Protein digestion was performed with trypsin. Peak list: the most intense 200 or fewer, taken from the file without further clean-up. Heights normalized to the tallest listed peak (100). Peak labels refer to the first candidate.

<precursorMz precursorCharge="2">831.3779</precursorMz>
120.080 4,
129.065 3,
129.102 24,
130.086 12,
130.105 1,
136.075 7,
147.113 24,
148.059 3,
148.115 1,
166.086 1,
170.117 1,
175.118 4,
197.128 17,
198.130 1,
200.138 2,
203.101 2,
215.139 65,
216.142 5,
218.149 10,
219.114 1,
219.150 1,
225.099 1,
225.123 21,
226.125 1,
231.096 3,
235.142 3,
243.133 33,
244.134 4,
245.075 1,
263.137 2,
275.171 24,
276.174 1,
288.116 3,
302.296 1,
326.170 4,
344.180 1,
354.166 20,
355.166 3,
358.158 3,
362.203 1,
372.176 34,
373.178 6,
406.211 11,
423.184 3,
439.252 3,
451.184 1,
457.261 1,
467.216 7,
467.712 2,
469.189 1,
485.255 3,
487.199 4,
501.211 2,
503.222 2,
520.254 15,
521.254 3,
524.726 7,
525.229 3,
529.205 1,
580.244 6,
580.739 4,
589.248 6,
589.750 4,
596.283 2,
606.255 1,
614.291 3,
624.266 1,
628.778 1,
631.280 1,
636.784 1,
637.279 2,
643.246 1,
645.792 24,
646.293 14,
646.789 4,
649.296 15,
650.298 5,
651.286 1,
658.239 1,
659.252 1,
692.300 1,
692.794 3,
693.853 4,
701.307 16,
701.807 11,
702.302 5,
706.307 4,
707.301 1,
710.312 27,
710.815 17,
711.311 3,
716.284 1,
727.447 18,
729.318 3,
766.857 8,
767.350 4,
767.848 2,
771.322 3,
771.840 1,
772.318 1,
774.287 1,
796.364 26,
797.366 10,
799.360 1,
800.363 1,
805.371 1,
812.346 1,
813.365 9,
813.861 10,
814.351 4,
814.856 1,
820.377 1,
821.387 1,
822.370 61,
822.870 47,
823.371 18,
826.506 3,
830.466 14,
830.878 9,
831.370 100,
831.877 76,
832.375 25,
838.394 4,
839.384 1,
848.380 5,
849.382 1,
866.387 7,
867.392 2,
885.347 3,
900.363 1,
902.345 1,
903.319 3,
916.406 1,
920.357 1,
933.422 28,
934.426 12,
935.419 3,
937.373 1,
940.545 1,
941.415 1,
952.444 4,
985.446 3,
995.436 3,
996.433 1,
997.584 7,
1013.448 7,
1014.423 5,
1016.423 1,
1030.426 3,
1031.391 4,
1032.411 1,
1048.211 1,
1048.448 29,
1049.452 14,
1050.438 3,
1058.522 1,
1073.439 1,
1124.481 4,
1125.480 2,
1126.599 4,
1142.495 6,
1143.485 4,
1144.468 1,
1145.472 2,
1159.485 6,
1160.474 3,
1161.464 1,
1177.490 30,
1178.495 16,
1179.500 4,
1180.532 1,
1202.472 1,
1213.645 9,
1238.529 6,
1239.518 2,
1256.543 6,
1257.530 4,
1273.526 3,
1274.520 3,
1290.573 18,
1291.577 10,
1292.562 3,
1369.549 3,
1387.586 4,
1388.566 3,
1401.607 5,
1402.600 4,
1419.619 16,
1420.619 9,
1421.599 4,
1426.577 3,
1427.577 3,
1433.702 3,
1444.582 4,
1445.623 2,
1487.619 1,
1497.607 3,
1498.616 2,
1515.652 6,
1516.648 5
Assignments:
  147.113 y1 +K
  218.149 y2 +A
  275.171 y3 +G
  406.211 y4 +M
  520.254 y5 +N
  649.296 y6 +E
  796.364 y7 +F
  933.422 y8 +H
  467.216 y8²⁺
  1048.448 y9 +D
  524.726 y9²⁺
  1177.490 y10 +E
  589.248 y10²⁺
  1290.573 y11 +L
  645.792 y11²⁺
  1419.619 y12 +E
  710.312 y12²⁺
  766.857 y13²⁺ +I
  243.133 b2 +EI
  372.176 b3 +E
  485.255 b4 +L
  866.387 b7 +EDH
  1013.448 b8 +F
  1142.495 b9 +E
  1256.543 b10 +N
  628.778 b10²⁺
  1387.586 b11 +M
  1515.652 b13 +GA
  129.102 y1-H2O
  130.086 y1-NH3
  200.138 y2-H2O
  503.222 y5-NH3
  631.280 y6-H2O
  1159.485 y10-H2O
  1160.474 y10-NH3
  580.244 y10-H2O²⁺
  580.739 y10-NH3²⁺
  636.784 y11-H2O²⁺
  637.279 y11-NH3²⁺
  1401.607 y12-H2O
  701.307 y12-H2O²⁺
  225.123 b2-H2O
  354.166 b3-H2O
  848.380 b7-H2O
  995.436 b8-H2O
  1124.481 b9-H2O
  1238.529 b10-H2O
  215.139 a2
  344.180 a3
  457.261 a4
  838.394 a7
  822.370 prec-H2O²⁺
  831.370 prec²⁺
  129.065 int GA
  245.075 int ED
  358.158 int LED
  487.199 int ELED
  529.205 int EDHF
  120.080 Imm-F
  130.105 y1-H2O isotope
  148.115 y1 isotope
  216.142 a2 isotope
  226.125 b2-H2O isotope
  244.134 b2 isotope
  276.174 y3 isotope
  355.166 b3-H2O isotope
  373.178 b3 isotope
  521.254 y5 isotope
  525.229 y9²⁺ isotope
  589.750 y10²⁺ isotope
  646.293 y11²⁺ isotope
  646.789 y11²⁺ 2nd isotope
  650.298 y6 isotope
  701.807 y12-H2O²⁺ isotope
  702.302 y12-H2O²⁺ 2nd isotope
  710.815 y12²⁺ isotope
  711.311 y12²⁺ 2nd isotope
  797.366 y7 isotope
  822.870 prec-H2O²⁺ isotope
  823.371 prec-H2O²⁺ 2nd isotope
  831.877 prec²⁺ isotope
  832.375 prec²⁺ 2nd isotope
  849.382 b7-H2O isotope
  867.392 b7 isotope
  934.426 y8 isotope
  996.433 b8-H2O isotope
  1049.452 y9 isotope
  1125.480 b9-H2O isotope
  1178.495 y10 isotope
  1179.500 y10 2nd isotope
  1291.577 y11 isotope
  1402.600 y12-H2O isotope
  1420.619 y12 isotope
  1516.648 b13 isotope
Top hit: EIELEDHFENMGAK
ID confidence: high
Elemental formula: C71H108N18O26S
Calculated monoisotopic mass: 1660.7403 Da
Mass error: +0.6 ppm
Intensity explained: 79%
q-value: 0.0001
Neutral mass: 1660.741 Da